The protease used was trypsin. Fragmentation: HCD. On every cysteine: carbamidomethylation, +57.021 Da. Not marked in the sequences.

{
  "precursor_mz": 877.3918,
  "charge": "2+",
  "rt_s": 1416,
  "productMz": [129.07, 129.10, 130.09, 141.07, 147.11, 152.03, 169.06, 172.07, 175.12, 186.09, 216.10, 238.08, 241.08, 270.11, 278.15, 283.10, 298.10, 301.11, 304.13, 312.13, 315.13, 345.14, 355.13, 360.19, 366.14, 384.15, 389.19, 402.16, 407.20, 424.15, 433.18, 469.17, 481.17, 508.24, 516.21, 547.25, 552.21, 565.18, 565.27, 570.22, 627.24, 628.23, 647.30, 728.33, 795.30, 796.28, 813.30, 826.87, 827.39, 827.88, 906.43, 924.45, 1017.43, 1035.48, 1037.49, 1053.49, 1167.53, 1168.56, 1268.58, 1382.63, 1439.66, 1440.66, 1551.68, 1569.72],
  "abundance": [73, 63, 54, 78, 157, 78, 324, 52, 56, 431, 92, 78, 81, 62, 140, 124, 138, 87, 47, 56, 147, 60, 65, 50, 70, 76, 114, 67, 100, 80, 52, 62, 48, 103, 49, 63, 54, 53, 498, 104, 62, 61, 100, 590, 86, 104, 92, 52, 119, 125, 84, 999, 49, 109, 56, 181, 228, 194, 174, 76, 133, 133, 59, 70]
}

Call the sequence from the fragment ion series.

The neutral mass is 1752.769 Da for the 2+ precursor at m/z 877.3918.

y series, C-terminal residue first, counted from water plus a proton (19.018):
y1 147.11: +128.09 = K
y2 278.15: +131.04 = M
y3 407.20: +129.05 = E
y4 508.24: +101.04 = T
y5 565.27: +57.03 = G
y6 728.33: +163.06 = Y
y8 924.45: +196.12 = a gap, perhaps P + V
y9 1053.49: +129.04 = E
y10 1167.53: +114.04 = N
y11 1268.58: +101.05 = T
y12 1382.63: +114.05 = N
y13 1439.66: +57.03 = G
Interval from the last y ion to the full peptide (MH+): 314.12 = residues left unassigned

b ions, from the N-terminus, starting at a proton (1.007):
b2 186.09: +185.08 = a gap, perhaps A + N, or G + Q
b3 315.13: +129.04 = E

Reading, N- to C-terminus: (185.08 Da)EGNTNE(196.12 Da)YGTEMK (unresolved stretches are given as masses).

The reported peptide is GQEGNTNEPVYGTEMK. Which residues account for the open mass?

185.08 = GQ (calculated 185.080)
196.12 = PV (calculated 196.121)
Peptide mass: 1752.762 Da (calculated).

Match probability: 99%
Fragment assignments: [(147.11, "y1"), (278.15, "y2"), (407.20, "y3"), (508.24, "y4"), (565.27, "y5"), (728.33, "y6"), (924.45, "y8"), (1053.49, "y9"), (1167.53, "y10"), (1268.58, "y11"), (1382.63, "y12"), (1439.66, "y13"), (186.09, "b2"), (315.13, "b3"), (129.10, "y1-18"), (130.09, "y1-17"), (389.19, "y3-18"), (547.25, "y5-18"), (906.43, "y8-18"), (1035.48, "y9-18"), (169.06, "b2-17"), (298.10, "b3-17"), (355.13, "b4-17"), (469.17, "b5-17"), (570.22, "b6-17"), (813.30, "b8-17"), (172.07, "internal GN"), (216.10, "internal NT"), (283.10, "internal EGN-18"), (301.11, "internal EGN"), (345.14, "internal TNE"), (360.19, "internal PVY"), (402.16, "internal EGNT"), (1440.66, "y13 M+1")]